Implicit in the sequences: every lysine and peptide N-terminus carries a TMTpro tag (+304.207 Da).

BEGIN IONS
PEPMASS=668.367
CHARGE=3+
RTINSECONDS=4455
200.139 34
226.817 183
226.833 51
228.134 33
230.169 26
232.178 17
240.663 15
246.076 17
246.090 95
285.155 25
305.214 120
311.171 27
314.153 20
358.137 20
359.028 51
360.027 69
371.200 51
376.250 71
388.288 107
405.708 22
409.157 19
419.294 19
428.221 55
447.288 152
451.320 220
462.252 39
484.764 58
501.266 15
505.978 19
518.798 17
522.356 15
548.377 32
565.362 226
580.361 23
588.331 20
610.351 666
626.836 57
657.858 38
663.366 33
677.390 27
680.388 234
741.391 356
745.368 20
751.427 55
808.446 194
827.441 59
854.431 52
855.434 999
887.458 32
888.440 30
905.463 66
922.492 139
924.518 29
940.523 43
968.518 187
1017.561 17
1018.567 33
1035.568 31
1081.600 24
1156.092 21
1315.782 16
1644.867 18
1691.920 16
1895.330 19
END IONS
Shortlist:
- AAYMNILNGADNK (very high, 99%)
Molecular formula: C75[13C]14H145N19[15N]4O26S
Intensity explained: 75%
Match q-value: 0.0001
From protein: Adventurous gliding motility protein U (agmU, Q6MMZ1)
Residues: 727-739
Protein's organism: Bdellovibrio bacteriovorus
Order taken from the database: none
Matched peaks:
| m/z | ion |
|---|---|
| 451.320 | y1 |
| 565.362 | y2 |
| 680.388 | y3 |
| 751.427 | y4 |
| 808.446 | y5 |
| 922.492 | y6 |
| 1035.568 | y7 |
| 376.250 | b1 |
| 447.288 | b2 |
| 610.351 | b3 |
| 741.391 | b4 |
| 855.434 | b5 |
| 968.518 | b6 |
| 1081.600 | b7 |
| 663.366 | y3-NH3 |
| 905.463 | y6-NH3 |
| 1017.561 | y7-H2O |
| 419.294 | a2 |
| 827.441 | a5 |
| 940.523 | a6 |
| 200.139 | int. NI-CO |
| 228.134 | int. NI |
| 246.090 | int. MN |
| 285.155 | int. LNG |
| 358.137 | int. NGAD |
| 305.214 | whole tag |

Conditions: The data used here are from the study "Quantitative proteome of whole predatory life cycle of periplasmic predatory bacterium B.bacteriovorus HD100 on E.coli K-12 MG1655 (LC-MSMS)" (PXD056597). Taxon: Bdellovibrio bacteriovorus HD100. The sample: strain: HD100 and K-12 MG1655; material: cell pellet; genotype: wild type; medium: Ca/HEPES buffer. The proteins were cleaved with trypsin. Mass spectrometer used: Orbitrap Fusion Lumos.